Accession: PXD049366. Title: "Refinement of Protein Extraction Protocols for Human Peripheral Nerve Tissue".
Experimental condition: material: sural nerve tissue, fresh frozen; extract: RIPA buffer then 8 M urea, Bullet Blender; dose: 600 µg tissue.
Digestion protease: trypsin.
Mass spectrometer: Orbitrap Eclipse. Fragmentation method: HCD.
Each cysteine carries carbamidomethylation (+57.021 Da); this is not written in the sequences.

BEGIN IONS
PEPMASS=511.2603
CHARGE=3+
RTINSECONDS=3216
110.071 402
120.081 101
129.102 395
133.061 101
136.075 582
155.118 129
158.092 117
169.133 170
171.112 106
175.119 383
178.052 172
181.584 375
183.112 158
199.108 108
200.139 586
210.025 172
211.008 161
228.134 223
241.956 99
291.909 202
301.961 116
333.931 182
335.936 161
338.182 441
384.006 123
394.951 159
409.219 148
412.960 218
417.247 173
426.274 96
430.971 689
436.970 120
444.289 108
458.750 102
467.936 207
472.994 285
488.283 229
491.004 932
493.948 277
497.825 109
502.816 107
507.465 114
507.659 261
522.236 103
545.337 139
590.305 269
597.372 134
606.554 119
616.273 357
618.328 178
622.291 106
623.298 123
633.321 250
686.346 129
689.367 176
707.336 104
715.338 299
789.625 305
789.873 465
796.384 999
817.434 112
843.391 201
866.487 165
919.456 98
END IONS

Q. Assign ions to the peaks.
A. 175.119 = y1 | 338.182 = y2 | 616.273 = y4 | 715.338 = y5 | 843.391 = y6 | 590.305 = b6 | 689.367 = b7 | 817.434 = b8 | 409.219 = b8++ | 458.750 = b9++ | 158.092 = y1-NH3 | 169.133 = a2 | 110.071 = immonium H | 136.075 = immonium Y

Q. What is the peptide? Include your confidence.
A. VPHNAAVQVYDYR 99%

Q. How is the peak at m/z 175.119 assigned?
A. You are looking at y1 at m/z 175.119, which corresponds to the last residue (R), charge 1+.